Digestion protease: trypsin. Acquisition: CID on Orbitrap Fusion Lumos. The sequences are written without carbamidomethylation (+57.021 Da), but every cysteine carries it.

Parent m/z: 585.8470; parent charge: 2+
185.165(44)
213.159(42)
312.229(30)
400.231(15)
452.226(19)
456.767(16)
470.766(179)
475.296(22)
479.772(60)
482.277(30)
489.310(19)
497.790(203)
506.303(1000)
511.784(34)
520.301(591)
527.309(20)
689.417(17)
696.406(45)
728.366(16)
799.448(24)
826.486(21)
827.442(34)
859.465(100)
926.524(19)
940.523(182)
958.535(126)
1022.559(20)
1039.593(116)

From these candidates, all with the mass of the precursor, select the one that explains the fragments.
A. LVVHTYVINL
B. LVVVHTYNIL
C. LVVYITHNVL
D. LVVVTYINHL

C (LVVYITHNVL).

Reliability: 99%
Peak annotations: 482.277 -> y4 | 696.406 -> y6 | 859.465 -> y7 | 958.535 -> y8 | 479.772 -> y8²⁺ | 213.159 -> b2 | 312.229 -> b3 | 475.296 -> b4 | 689.417 -> b6 | 826.486 -> b7 | 940.523 -> b8 | 470.766 -> b8²⁺ | 1039.593 -> b9 | 520.301 -> b9²⁺ | 1022.559 -> b9-NH3 | 511.784 -> b9-NH3²⁺ | 185.165 -> a2 | 452.226 -> internal THNV